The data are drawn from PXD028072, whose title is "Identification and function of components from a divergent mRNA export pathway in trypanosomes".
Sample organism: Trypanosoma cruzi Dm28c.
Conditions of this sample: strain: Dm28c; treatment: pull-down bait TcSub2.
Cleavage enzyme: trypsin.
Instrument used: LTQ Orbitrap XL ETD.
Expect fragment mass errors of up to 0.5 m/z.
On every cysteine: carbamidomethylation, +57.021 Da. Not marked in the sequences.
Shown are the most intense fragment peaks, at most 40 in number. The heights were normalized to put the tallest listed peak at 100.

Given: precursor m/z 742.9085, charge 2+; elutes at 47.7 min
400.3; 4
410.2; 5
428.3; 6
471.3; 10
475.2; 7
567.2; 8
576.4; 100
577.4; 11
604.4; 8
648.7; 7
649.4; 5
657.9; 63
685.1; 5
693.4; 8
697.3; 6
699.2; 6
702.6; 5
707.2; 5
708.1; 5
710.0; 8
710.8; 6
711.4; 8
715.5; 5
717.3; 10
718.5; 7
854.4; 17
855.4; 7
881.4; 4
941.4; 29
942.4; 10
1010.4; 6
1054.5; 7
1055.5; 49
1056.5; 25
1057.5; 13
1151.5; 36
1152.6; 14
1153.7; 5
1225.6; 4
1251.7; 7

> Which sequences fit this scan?
VAYPLSHIEGALSK
Confidence: 0.99
Alternative assignments: -

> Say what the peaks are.
475.2 -> y5 | 604.4 -> y6 | 717.3 -> y7 | 854.4 -> y8 | 941.4 -> y9 | 471.3 -> y9^2 | 1054.5 -> y10 | 1151.5 -> y11 | 576.4 -> y11^2 | 657.9 -> y12^2 | 693.4 -> y13^2 | 881.4 -> b8 | 1010.4 -> b9 | 1251.7 -> b12 | 567.2 -> y11-18^2 | 648.7 -> y12-18^2 | 855.4 -> y8+i | 942.4 -> y9+i | 1152.6 -> y11+i

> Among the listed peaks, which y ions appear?
y5, y6, y7, y8, y9, y10, y11, y12 and y13.

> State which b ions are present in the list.
b8, b9 and b12.

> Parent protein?
Phosphoenolpyruvate carboxykinase (ATP), glycosomal (PEPCK, P51058), residues 308 to 321 (shared; other genes: 6).